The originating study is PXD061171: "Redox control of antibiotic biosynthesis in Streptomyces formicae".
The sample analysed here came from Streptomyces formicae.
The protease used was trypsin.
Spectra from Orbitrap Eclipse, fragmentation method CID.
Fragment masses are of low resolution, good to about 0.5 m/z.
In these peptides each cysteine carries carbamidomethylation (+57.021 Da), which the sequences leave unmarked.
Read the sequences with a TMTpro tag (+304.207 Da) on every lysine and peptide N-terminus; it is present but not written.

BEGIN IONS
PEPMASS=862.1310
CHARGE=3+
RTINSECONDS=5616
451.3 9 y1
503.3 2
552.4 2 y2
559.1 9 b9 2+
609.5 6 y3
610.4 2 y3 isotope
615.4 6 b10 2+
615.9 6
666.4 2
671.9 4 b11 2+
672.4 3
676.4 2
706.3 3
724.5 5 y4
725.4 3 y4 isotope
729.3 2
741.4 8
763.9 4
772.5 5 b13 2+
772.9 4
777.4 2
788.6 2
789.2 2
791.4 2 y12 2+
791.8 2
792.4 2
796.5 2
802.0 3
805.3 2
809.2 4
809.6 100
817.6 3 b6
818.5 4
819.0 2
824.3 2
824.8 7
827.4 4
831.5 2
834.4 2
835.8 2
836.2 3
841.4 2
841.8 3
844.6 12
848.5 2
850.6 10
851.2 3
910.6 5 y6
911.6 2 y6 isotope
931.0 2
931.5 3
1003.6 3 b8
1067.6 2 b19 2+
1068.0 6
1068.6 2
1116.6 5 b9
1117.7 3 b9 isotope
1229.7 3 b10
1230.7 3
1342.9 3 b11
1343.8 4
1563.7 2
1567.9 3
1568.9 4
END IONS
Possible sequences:
1. AAELGAGEILLNSMDADGTK (good, 90%)
Elemental formula: C98[13C]14H188N24[15N]4O38S; Calculated monoisotopic mass: 2583.3711 Da; Mass error: +0.0 ppm; Explained intensity: 25%; Protein's organism: Streptomyces formicae; Measured neutral mass: 2583.371 Da